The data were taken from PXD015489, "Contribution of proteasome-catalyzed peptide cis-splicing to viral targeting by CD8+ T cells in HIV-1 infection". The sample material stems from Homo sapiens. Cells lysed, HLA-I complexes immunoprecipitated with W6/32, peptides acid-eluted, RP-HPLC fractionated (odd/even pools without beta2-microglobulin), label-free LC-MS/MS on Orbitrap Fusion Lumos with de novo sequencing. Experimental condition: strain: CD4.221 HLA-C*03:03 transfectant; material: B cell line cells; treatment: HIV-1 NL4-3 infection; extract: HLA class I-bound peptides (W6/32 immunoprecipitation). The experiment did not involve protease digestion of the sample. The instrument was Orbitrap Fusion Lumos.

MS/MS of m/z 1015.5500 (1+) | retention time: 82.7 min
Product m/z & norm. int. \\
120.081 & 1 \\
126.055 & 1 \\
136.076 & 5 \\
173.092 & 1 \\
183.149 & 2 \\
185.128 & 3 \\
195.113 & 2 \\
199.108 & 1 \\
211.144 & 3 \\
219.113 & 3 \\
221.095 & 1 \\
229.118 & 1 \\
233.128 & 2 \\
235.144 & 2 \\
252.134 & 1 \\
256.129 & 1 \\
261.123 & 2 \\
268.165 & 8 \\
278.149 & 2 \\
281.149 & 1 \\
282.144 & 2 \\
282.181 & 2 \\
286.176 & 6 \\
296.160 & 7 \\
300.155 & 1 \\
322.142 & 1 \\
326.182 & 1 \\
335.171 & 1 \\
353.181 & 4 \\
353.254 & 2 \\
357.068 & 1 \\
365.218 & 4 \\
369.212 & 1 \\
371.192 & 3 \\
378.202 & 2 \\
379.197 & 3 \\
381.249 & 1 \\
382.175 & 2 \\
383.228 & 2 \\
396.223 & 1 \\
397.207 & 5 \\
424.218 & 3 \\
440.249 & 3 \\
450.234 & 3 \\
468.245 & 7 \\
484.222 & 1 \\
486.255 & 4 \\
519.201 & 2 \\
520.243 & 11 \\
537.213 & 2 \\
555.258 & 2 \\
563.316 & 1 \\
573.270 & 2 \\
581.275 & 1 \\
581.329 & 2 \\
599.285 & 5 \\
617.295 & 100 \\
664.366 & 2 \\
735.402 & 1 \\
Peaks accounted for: [(173.092, "int AT"), (183.149, "int LP-CO"), (185.128, "b2"), (195.113, "int PP"), (199.108, "int PT"), (211.144, "int LP"), (221.095, "y2"), (278.149, "int PPT-H2O"), (282.144, "int PTT-H2O"), (286.176, "b3"), (296.160, "int PPT"), (300.155, "int PTT"), (322.142, "y3"), (371.192, "int PTTA"), (383.228, "int ATLP"), (397.207, "int PPTT"), (468.245, "int PPTTA"), (520.243, "y5"), (599.285, "y6-H2O"), (617.295, "y6")]
ID: LATLPPTTAM
Match probability: 99%
PTMs: none
Formula: C45H78N10O14S
Calculated mass: 1014.5420 Da
Error: +0.7 ppm
Share of listed intensity explained: 66%
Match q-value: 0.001
Taxon: Homo sapiens
Observed mass: 1014.543 Da
Stretches of unproven order: L1-A2, P6-T7, A9-M10